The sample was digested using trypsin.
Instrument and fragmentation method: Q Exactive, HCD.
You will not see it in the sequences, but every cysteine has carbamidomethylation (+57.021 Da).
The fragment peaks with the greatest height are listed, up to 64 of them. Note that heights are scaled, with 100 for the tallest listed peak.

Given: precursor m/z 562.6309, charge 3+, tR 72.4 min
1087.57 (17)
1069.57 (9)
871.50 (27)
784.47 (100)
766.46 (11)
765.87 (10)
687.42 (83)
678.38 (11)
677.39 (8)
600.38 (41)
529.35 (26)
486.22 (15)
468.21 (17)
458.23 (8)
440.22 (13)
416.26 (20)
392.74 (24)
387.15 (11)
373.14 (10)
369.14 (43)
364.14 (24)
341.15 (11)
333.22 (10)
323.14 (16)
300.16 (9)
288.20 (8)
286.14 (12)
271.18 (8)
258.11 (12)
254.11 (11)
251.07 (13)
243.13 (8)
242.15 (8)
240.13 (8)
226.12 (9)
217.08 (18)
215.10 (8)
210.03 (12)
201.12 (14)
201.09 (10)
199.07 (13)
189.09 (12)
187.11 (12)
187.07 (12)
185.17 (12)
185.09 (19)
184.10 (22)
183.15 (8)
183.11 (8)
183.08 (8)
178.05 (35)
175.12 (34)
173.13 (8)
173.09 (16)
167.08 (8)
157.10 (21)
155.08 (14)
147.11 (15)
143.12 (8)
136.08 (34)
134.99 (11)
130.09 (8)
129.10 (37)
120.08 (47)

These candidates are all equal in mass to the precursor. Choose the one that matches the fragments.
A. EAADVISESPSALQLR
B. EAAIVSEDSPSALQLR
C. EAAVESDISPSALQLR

Option A. Matched b and y ions: 13 for A, 10 for B and 10 for C.

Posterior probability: 99%
Labelled peaks: 784.47 y7 | 687.42 y6 | 369.14 b4-H2O | 600.38 y5 | 175.12 y1 | 871.50 y8 | 529.35 y4 | 392.74 y7++ | 157.10 internal-SP-CO | 416.26 y3 | 185.09 internal-SP | 217.08 internal-SE | 1087.57 y10 | 468.21 b5-H2O | 173.09 a2 | 486.22 b5 | 201.12 internal-IS | 199.07 internal-SE-H2O | 286.14 internal-ADV | 187.11 internal-DV-CO | 187.07 internal-AD | 258.11 internal-AAD | 189.09 internal-SE-CO | 387.15 b4 | 254.11 b3-H2O | 766.46 y7-H2O | 201.09 b2 | 1069.57 y10-H2O | 215.10 internal-DV | 271.18 y2-NH3 | 167.08 internal-SP-H2O | 183.08 b2-H2O | 288.20 y2 | 242.15 internal-LQ | 183.11 internal-IS-H2O | 173.13 internal-IS-CO | 458.23 a5